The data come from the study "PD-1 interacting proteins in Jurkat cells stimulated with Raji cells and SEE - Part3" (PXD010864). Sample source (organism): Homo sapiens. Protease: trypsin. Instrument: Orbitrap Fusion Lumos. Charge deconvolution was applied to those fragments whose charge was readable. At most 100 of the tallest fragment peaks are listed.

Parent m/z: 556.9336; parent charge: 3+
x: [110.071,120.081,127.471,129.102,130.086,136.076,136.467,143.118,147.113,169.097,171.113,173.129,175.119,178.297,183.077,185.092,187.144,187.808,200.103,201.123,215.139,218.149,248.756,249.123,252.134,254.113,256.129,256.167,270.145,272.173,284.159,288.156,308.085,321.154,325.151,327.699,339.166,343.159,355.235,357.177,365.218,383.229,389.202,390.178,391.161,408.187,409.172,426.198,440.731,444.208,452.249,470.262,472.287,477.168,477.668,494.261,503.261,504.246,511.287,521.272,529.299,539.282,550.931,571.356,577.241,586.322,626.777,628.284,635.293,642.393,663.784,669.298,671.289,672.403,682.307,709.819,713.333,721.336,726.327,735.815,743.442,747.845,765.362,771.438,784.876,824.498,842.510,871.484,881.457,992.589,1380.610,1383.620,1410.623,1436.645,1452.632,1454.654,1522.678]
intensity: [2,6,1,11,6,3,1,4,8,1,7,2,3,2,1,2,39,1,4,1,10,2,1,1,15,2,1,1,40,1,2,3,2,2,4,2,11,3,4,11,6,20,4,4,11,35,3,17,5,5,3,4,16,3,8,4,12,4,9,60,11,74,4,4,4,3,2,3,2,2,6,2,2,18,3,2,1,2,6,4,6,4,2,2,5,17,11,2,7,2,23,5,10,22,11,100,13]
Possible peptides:
1. TIAQGNLSNTDVQAAK with a calcium ion in place of two protons (+37.947 Da) (unlocalised) (prob. 0.25)
Measured neutral mass: 1667.779 Da
Matched peaks: y1-18 129.102, y1-17 130.086, y1 147.113, a2 187.144, y2-17 201.123, b2 215.139, y2 218.149, p-18^3 550.931, y12^2 628.284, b9-18 881.457, b13 1380.610, y13 1383.620, y14-18 1436.645, y14 1454.654, b15 1522.678